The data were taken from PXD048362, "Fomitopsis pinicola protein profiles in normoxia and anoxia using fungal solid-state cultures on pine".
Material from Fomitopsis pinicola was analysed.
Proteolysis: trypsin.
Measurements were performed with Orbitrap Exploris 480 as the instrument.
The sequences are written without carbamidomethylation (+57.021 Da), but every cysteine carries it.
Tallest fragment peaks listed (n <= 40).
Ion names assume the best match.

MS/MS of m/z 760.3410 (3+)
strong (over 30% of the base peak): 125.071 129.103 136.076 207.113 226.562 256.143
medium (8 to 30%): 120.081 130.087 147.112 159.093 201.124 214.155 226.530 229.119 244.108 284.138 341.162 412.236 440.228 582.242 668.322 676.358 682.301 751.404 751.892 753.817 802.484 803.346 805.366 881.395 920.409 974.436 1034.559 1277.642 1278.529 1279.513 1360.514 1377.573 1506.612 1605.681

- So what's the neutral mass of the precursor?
  Result 2278.001 Da; calc: (m/z − 1.00728) × 3.

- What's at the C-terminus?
  Lysine, i.e. K.

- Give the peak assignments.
  immonium Y 136.08, int(PW-CO) 256.14, a2 207.11, y1-H2O 129.10, int(PW) 284.14, y1 147.11, immonium F 120.08, int(PWGV) 440.23, y13^2 803.35, y15^2 881.40, int(PWG) 341.16, y12 1506.61, y11 1377.57, y7 920.41, y6 805.37, immonium W 159.09, y1-NH3 130.09, y10 1278.53, int(VE) 229.12, y16^2 974.44, int(WG) 244.11, y9^2 582.24, int(VE-CO) 201.12, y13 1605.68, y12^2 753.82

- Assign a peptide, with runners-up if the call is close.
  AYPWGVVEVDNEDHCDFVK - almost certain

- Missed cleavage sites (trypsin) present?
  Zero.